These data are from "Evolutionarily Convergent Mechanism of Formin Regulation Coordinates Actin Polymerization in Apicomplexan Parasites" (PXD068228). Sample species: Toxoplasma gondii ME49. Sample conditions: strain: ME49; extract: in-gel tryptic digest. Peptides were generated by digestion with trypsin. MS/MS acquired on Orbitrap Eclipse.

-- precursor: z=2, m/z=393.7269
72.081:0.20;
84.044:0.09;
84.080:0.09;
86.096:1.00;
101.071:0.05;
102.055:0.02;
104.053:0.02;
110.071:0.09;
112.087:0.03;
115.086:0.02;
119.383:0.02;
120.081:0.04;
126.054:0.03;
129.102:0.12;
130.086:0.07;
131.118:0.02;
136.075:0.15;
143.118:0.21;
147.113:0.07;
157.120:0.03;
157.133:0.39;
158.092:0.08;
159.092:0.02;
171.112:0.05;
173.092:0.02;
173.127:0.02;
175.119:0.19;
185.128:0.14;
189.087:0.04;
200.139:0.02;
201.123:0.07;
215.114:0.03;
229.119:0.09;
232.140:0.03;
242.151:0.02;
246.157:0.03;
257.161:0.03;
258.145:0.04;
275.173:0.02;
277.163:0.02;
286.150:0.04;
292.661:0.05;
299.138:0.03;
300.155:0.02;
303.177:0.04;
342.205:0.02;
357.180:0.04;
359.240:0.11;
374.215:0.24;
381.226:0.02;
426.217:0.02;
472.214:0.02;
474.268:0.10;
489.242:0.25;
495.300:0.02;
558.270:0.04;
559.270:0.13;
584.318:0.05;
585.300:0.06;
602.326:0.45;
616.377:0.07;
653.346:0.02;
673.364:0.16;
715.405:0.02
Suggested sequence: LALDAAGR
Confidence: 99%
PTMs: none
Monoisotopic mass: 785.4396 Da
Explained intensity: 59%
Cleavages seen: 7 of 7
Protein match: Uncharacterized protein (TGME49_235990, S8GE29)
Location: 262-269
Protein's organism: Toxoplasma gondii
Observed mass: 785.439 Da
Residues the ladder does not order: none
Annotation:
mz,ion
86.096,immonium L/I
112.087,immonium R-NH3
157.133,a2+
158.092,y1-NH3+
175.119,y1+
185.128,b2+
201.123,internal LD-CO
215.114,y2-NH3+
229.119,internal LD
232.140,y2+
286.150,y3-NH3+
292.661,y6-H2O++
300.155,internal ALD
303.177,y3+
374.215,y4+
472.214,y5-NH3+
489.242,y5+
584.318,y6-H2O+
585.300,y6-NH3+
602.326,y6+
673.364,y7+